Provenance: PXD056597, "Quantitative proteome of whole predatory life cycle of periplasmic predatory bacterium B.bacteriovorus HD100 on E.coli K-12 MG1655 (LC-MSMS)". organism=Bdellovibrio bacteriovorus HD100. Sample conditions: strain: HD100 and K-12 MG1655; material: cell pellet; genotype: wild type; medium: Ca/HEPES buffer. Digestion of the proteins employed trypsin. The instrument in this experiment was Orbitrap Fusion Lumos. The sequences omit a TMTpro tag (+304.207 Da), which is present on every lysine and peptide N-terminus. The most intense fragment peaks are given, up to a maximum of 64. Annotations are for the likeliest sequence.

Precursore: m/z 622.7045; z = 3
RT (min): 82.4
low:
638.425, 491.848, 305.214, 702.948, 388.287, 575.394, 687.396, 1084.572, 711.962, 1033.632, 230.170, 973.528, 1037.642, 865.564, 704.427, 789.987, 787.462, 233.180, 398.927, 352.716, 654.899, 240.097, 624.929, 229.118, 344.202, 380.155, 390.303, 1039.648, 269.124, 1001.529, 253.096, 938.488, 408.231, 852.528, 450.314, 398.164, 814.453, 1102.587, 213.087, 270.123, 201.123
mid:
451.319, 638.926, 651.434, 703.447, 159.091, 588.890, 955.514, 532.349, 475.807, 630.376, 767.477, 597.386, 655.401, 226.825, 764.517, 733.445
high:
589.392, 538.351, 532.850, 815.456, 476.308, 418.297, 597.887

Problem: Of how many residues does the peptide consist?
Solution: 11 residues in total.

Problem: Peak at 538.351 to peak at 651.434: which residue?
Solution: Here the gap is 113.083, a match for leucine or isoleucine (L/I) with its residue mass of 113.084.

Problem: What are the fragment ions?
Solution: 159.091 imm. W | 305.214 cleaved tag | 390.303 a1 | 398.164 internal-PDGQ | 418.297 b1 | 451.319 y1 | 538.351 y2 | 630.376 b3 | 651.434 y3 | 687.396 b4 | 764.517 y4 | 787.462 a5 | 815.456 b5 | 865.564 y5 | 1001.529 b6 | 1033.632 y6-H2O | 1084.572 b7-H2O | 1102.587 b7

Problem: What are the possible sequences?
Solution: LPDGQWTLISK
Estimated probability: 0.99